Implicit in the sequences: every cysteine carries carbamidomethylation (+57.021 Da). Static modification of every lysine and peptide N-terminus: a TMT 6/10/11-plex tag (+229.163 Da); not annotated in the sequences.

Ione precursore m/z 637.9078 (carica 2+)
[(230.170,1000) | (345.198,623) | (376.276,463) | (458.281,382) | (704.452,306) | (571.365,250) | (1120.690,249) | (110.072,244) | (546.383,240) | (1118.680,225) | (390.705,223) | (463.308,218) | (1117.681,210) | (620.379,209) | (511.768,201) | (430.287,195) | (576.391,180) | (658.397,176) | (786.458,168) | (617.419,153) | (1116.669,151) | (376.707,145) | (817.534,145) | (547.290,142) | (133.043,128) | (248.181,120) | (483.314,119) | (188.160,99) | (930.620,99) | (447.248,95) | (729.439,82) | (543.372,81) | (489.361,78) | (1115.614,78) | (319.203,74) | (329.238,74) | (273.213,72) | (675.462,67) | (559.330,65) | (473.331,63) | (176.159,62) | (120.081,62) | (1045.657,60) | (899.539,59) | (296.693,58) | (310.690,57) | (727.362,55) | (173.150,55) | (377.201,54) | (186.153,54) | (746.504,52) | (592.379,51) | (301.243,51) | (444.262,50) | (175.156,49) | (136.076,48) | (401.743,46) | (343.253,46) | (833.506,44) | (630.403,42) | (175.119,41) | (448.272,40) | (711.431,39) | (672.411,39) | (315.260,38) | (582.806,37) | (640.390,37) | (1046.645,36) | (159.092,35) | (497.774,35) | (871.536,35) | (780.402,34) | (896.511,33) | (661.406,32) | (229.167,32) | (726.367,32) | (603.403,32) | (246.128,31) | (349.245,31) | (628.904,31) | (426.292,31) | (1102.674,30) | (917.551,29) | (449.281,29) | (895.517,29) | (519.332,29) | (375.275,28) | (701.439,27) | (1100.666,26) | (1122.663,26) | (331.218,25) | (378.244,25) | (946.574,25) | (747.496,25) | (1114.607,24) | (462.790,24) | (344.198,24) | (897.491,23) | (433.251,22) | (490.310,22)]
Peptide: DLISAGLK, probability 99%
PTMs: only the fixed ones
Theoretical neutral mass: 1273.8011 Da
Precursor mass error: -0.1 ppm
Share of listed intensity explained: 46%
Backbone bonds with an ion: 7 of 7
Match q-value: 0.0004
Marked peaks:
230.170 whole tag
345.198 b1
376.276 y1
458.281 b2
704.452 y5
571.365 b3
546.383 y3
430.287 a2
658.397 b4
786.458 b6
617.419 y4
817.534 y6
930.620 y7
729.439 b5
543.372 a3
489.361 y2
899.539 b7
630.403 a4
711.431 b5-H2O
640.390 b4-H2O
628.904 precursor-H2O²⁺
701.439 a5

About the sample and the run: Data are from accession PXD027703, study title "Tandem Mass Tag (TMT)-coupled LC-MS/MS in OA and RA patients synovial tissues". Sample from Homo sapiens. Sample conditions: run type: fraction series; material: synovial tissue; mixed groups: rheumatoid arthritis pools and osteoarthritis pools; extract: high pH reversed-phase peptide fraction. Proteins were subjected to digestion with trypsin. Fragmentation was carried out by HCD, with Q Exactive as the instrument.